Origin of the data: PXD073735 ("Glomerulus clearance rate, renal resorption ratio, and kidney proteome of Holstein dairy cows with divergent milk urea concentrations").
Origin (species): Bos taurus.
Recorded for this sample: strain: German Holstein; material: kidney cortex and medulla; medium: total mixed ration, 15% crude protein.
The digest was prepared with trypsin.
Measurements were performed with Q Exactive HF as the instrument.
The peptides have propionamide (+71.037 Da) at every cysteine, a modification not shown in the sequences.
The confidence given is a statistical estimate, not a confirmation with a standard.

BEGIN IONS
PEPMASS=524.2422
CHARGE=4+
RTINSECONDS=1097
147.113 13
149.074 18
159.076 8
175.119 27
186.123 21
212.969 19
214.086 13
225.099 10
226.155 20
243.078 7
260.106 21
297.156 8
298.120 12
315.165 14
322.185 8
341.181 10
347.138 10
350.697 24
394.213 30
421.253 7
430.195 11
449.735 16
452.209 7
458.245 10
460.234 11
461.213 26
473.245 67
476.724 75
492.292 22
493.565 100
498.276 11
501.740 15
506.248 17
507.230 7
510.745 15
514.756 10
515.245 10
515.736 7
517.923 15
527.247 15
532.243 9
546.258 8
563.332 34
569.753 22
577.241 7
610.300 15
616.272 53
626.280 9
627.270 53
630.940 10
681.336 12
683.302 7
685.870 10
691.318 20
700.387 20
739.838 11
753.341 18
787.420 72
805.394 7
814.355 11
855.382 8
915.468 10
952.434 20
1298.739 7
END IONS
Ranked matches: {"GKEWDPKDGEPCAHPNSR": "very high, 99%"}
Molecular formula: C88H132N28O30S
Precursor mass error: +0.6 ppm
Cleavages seen: 13 of 17
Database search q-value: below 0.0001
Protein match: Phosphoenolpyruvate carboxykinase, cytosolic [GTP] (PCK1, Q8HYZ4)
Protein positions: 388-405
Observed mass: 2092.940 Da
Annotation: y13³⁺ 493.565 | y8²⁺ 476.724 | y4 473.245 | b5 616.272 | y11²⁺ 627.270 | y1 175.119 | y12³⁺ 461.213 | y10²⁺ 569.753 | b2 186.123 | int(PK) 226.155 | y12²⁺ 691.318 | y8 952.434 | int(PKDGE) 527.247 | y5 610.300 | b3 315.165 | y6 681.336 | y13²⁺ 739.838 | int(KDGE) 430.195 | int(DPK) 341.181 | y9-H2O²⁺ 532.243 | b3-H2O 297.156 | y7 855.382 | b9²⁺ 507.230